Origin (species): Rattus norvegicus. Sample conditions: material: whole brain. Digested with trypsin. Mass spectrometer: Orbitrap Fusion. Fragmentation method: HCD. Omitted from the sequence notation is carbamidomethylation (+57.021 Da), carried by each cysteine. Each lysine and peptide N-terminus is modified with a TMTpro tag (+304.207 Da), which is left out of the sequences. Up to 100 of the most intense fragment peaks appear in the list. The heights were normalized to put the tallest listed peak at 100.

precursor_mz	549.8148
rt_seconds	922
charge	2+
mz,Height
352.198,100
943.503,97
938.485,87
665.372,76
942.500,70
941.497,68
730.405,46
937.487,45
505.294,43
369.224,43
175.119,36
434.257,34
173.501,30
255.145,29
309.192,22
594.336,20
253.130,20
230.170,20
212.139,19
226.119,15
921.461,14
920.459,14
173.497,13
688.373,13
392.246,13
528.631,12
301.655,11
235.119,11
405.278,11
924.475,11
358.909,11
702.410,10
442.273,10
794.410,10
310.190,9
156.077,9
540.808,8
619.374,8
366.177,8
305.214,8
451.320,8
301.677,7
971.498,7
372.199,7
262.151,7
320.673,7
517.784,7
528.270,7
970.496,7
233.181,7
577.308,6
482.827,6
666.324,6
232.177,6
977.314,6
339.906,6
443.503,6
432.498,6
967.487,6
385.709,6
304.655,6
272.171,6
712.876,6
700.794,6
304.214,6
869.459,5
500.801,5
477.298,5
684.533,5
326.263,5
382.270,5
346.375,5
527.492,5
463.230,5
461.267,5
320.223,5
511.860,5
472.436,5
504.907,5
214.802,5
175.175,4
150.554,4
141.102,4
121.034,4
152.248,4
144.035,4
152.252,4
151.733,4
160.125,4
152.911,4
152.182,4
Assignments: y1 +R = 175.12; y2 +P = 272.17; y3 +P = 369.22; y5 +PQ = 594.34; y6 +A = 665.37; b1 +E = 434.26; b2 +A = 505.29; b4 +PQ = 730.41; y2-NH3 = 255.15; y3-NH3 = 352.20; y5-NH3 = 577.31; a2 = 477.30; a4 = 702.41; parent-H2O 2+ = 540.81; cleaved tag = 305.21
Assignment: EAPQPPR - 0.95
Precursor error: -0.3 ppm | Share of listed intensity explained: 33% | Bonds covered: 5 of 6 | Protein: Centrosomal protein 170B (Cep170b, D4A1G8) | Residues: 232-238 | Species: Rattus norvegicus | Order not fixed by the main ion series: P3-Q4